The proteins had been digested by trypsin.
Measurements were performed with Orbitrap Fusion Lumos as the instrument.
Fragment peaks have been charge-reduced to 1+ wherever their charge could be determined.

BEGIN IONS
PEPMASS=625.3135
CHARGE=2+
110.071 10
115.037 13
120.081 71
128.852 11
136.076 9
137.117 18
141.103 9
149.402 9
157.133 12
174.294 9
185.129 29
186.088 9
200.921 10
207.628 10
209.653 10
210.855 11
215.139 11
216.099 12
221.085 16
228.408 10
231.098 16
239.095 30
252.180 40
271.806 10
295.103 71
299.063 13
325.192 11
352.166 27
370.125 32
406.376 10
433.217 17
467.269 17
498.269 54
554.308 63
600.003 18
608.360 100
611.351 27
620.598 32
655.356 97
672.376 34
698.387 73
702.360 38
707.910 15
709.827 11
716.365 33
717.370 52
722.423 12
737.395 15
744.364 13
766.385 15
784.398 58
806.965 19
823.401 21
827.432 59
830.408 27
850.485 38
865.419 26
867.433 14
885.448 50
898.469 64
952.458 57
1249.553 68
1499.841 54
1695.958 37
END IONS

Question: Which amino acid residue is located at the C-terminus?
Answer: That is arginine (R).

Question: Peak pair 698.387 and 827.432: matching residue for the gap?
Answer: The interval measures 129.045 and matches glutamate (E), residue mass 129.043.

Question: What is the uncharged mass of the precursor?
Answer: Taking the proton mass 1.00728 off the m/z and then multiplying by 2 gives 1248.612 Da.

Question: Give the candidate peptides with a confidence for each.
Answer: FGFAESIANQR[Label:13C(6)15N(4)], 99%

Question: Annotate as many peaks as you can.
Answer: 120.08 -> immonium F, 185.13 -> y1, 352.17 -> b3, 498.27 -> y4, 611.35 -> y5, 698.39 -> y6, 823.40 -> b8, 827.43 -> y7, 898.47 -> y8

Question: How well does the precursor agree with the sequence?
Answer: Expected m/z 625.3136; deviation -0.2 ppm.

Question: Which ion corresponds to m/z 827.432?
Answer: What appears at m/z 827.432 is y7, namely the last 7 residues (ESIANQR), charge 1+.

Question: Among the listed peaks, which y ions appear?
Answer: y1, y4, y5, y6, y7 and y8.

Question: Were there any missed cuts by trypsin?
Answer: Count: 0.